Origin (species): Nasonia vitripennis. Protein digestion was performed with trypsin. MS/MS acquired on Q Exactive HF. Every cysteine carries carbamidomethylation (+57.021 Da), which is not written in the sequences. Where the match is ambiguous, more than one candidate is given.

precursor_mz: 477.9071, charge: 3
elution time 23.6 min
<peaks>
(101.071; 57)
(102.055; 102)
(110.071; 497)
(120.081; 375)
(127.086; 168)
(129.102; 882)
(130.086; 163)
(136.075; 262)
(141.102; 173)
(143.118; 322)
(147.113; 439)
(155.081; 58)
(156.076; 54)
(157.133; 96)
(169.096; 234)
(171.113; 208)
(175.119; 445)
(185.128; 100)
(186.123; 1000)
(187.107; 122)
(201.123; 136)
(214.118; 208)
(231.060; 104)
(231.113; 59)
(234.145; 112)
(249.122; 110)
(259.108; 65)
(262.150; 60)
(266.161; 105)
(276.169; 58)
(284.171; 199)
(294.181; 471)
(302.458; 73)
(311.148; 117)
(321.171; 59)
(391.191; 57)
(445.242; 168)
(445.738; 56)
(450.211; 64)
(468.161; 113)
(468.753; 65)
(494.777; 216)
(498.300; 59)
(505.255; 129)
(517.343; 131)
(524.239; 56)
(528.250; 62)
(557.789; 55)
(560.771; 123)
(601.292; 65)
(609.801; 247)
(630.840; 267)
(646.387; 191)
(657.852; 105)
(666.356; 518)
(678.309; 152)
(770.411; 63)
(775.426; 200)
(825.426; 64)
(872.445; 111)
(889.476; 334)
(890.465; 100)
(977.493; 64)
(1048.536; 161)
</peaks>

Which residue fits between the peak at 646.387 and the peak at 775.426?
The separation is 129.039, consistent with glutamate (E) at residue mass 129.043.

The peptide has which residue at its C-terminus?
Arginine (R).

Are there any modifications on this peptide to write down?
The answer is no.

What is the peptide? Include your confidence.
NVDDVNEETIKR
Probability: 0.99
Close rivals: none found

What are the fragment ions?
102.055 immonium E; 175.119 y_1; 186.123 a_2; 214.118 b_2; 445.242 y_7++; 494.777 y_8++; 517.343 y_4; 601.292 y_10-NH3++; 609.801 y_10++; 646.387 y_5; 775.426 y_6; 872.445 y_7-NH3; 889.476 y_7

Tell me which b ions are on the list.
b2.

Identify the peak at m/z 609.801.
m/z 609.801 is identified as y_10++, representing the last 10 residues (DDVNEETIKR), charge 2+.

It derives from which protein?
Troponin I (A0A7M7HFJ7), residues 89 to 100 (shared; other genes: 5).